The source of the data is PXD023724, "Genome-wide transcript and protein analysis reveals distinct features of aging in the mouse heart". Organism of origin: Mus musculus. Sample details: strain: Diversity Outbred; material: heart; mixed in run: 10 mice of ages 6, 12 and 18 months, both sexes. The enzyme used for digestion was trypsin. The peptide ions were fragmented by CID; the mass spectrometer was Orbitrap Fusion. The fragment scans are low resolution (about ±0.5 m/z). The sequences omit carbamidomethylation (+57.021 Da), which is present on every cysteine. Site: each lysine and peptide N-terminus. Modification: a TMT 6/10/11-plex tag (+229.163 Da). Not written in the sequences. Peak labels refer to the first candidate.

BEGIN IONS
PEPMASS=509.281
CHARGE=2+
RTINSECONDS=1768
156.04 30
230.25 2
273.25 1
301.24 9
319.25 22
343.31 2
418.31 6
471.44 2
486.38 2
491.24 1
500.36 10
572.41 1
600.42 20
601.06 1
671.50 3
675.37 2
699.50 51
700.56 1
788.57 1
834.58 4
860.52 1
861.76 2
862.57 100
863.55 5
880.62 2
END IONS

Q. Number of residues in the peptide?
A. Peptide length = 7 residues.

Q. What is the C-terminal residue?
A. Histidine, H.

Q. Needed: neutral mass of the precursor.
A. Neutral mass = 2 × (m/z − 1.00728) = 1016.547 Da.

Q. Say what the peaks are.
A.
| m/z | ion |
|---|---|
| 156.04 | y1 +H |
| 319.25 | y2 +Y |
| 418.31 | y3 +V |
| 343.31 | b1 +I |
| 600.42 | b4 +GAE |
| 699.50 | b5 +V |
| 862.57 | b6 +Y |
| 301.24 | y2-H2O |
| 671.50 | a5 |
| 834.58 | a6 |
| 500.36 | precursor-H2O^2 |
| 700.56 | b5 iso1 |
| 863.55 | b6 iso1 |

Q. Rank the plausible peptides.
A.
1. IGAEVYH (85%)
2. LGAEVYH (10%)

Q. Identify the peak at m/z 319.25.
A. m/z: 319.25 | Ion: y2 | Description: the last 2 residues (YH), charge 1+

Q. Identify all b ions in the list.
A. b1, b4, b5 and b6.

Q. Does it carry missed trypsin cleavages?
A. Zero missed sites.